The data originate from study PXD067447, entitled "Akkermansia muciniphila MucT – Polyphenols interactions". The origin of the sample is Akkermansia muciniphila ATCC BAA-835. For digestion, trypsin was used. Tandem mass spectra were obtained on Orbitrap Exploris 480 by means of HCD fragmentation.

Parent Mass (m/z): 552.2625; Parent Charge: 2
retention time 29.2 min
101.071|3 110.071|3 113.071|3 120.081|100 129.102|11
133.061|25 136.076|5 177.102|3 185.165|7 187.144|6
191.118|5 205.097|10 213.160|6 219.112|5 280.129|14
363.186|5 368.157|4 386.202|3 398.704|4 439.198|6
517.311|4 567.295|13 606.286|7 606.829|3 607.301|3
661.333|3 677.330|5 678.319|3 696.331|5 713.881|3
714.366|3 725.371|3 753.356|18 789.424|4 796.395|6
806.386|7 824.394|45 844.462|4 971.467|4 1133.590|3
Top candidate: KETHAGDSMK, probability 60%
Measured neutral mass: 1102.510 Da
Ions assigned:
110.071 → imm(H)
129.102 → y1-H2O
567.295 → b5